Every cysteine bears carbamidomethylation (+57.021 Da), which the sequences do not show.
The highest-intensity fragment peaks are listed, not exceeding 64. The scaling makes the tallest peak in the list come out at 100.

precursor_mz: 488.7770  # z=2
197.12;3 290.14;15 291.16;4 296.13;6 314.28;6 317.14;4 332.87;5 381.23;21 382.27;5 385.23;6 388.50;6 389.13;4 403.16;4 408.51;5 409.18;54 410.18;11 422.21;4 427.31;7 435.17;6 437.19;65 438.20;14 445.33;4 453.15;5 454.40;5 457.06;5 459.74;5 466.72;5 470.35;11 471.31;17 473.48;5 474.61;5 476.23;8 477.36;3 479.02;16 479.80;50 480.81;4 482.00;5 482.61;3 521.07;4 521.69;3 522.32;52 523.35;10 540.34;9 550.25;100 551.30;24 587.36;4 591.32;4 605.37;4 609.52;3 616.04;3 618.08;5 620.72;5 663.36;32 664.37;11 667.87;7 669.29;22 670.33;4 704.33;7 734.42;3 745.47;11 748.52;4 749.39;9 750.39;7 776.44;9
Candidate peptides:
#1 EAIILFDR (near certain, 99%)
Formula: C45H73N11O13
Monoisotopic mass: 975.5389 Da
Bond coverage: 5 of 7
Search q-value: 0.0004
Protein match: Probable glutamyl endopeptidase, chloroplastic (KP509_01G107700, A0A8T2VP26)
Residues: 507-514
Precursor neutral mass: 975.539 Da
Residues whose order the peaks leave open: E1-A2, D7-R8
Assigned peaks: 290.14: y2, 437.19: y3, 550.25: y4, 663.36: y5, 776.44: y6, 314.28: b3, 427.31: b4, 540.34: b5, 296.13: b3-H2O, 409.18: b4-H2O, 522.32: b5-H2O, 669.29: b6-H2O, 479.80: precursor-H2O++, 410.18: b4-H2O isotope, 438.20: y3 isotope, 523.35: b5-H2O isotope, 551.30: y4 isotope, 664.37: y5 isotope, 670.33: b6-H2O isotope

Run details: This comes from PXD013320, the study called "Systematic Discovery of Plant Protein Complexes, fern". The sample was sourced from Ceratopteris richardii. Sample conditions: run type: fraction series; material: frond extract; extract: native extract, size exclusion chromatography. Digestion was done with trypsin. Recorded on Orbitrap Fusion. Expect fragment mass errors of up to 0.5 m/z.